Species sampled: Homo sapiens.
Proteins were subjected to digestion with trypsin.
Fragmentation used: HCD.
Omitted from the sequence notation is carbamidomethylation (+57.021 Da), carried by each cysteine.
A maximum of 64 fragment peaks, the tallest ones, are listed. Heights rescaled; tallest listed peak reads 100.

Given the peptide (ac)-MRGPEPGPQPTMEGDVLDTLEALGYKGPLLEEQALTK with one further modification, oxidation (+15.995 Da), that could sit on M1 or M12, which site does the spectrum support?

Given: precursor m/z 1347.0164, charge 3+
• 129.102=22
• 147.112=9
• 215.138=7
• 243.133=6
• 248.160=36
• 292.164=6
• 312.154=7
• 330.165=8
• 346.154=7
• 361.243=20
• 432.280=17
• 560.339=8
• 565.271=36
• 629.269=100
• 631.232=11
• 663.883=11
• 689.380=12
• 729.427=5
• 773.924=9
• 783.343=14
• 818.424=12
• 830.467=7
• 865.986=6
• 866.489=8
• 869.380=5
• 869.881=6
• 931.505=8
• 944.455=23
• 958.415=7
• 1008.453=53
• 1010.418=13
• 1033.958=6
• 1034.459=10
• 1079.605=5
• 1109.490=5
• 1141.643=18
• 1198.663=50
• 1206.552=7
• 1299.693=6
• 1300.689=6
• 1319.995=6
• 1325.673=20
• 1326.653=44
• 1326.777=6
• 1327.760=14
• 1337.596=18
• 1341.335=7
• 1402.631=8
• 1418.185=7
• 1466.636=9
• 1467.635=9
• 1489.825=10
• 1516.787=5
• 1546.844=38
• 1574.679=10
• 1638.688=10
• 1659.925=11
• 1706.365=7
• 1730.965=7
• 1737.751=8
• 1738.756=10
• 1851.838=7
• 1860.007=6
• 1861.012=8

Evidence: b(5) at 629.269, b(7) at 783.343 and b(9) at 1008.453. Fits M1. Does not fit M12. The site is M1, that is, (ac)-M(ox)RGPEPGPQPTMEGDVLDTLEALGYKGPLLEEQALTK.

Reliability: confident
Matched peaks: 129.10 = y(1)-H2O; 147.11 = y(1); 215.14 = internal TL; 243.13 = internal LE; 248.16 = y(2); 292.16 = internal YK; 312.15 = internal LDT-H2O; 330.17 = internal LDT; 346.15 = b(2); 361.24 = y(3); 432.28 = y(4); 560.34 = y(5); 565.27 = b(5)-CH4SO; 629.27 = b(5); 663.88 = y(12)++; 689.38 = y(6); 773.92 = y(14)++; 783.34 = b(7); 818.42 = y(7); 830.47 = y(15)++; 865.99 = y(16)++; 866.49 = y(16)++ 13C; 869.38 = b(16)++; 869.88 = b(16)++ 13C; 931.51 = y(8); 944.46 = b(9)-CH4SO; 1008.45 = b(9); 1033.96 = b(19)++; 1034.46 = b(19)++ 13C; 1141.64 = y(10); 1198.66 = y(11); 1206.55 = b(11); 1325.67 = precursor-CH4SO+++; 1337.60 = b(12); 1341.34 = precursor-NH3+++; 1402.63 = b(13)-CH4SO; 1466.64 = b(13); 1467.64 = b(13) 13C; 1489.83 = y(13); 1546.84 = y(14); 1574.68 = b(15)-CH4SO; 1638.69 = b(15); 1659.93 = y(15); 1730.97 = y(16); 1737.75 = b(16); 1738.76 = b(16) 13C; 1860.01 = y(17); 1861.01 = y(17) 13C